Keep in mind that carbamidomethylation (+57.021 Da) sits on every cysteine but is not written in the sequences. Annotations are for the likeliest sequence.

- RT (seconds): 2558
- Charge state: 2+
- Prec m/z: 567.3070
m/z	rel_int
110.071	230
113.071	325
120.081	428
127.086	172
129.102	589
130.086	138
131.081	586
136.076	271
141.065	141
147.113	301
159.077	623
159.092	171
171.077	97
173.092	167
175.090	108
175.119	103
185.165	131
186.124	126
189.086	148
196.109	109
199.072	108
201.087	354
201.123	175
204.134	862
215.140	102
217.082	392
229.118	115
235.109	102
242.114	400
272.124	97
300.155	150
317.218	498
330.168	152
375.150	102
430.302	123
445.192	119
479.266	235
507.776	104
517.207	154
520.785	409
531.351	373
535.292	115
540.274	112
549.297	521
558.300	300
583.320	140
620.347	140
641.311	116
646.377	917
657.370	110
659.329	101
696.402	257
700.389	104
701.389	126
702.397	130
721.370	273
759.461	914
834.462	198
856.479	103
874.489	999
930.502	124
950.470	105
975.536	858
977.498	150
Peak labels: 874.489 y8, 646.377 y6, 759.461 y7, 204.134 y2, 975.536 y9, 159.077 b2, 129.102 y1-H2O, 131.081 a2, 317.218 y3, 242.114 b3-H2O, 217.082 int(TD), 531.351 y5, 147.113 y1, 558.300 p-H2O 2+, 479.266 y9-H2O 2+, 201.123 int(DL-CO), 330.168 int(TDL), 189.086 int(TD-CO), 141.065 b2-H2O, 130.086 y1-NH3, 186.124 y2-H2O, 430.302 y4, 445.192 int(TDLD), 229.118 int(DL), 199.072 int(TD-H2O), 856.479 y8-H2O, 215.140 int(TL), 375.150 b4
Candidate: GTTDLDTLLGK, 99%
Elemental formula: C48H84N12O19; Theoretical neutral mass: 1132.5976 Da; Precursor error: +1.7 ppm; Matched intensity: 62%; Cleavages seen: 9 of 10; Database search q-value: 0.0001; Measured neutral mass: 1132.599 Da; Residues the ladder does not order: G1-T2

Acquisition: organism=Scophthalmus maximus. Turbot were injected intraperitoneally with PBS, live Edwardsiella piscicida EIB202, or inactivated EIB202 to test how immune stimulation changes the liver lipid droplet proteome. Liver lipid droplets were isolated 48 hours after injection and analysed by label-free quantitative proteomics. Recorded for this sample: material: liver lipid droplets; time: 48 hours post-injection; treatment: PBS injection (control). Protease for the digest: trypsin. Instrument: Q Exactive HF; fragmentation: HCD.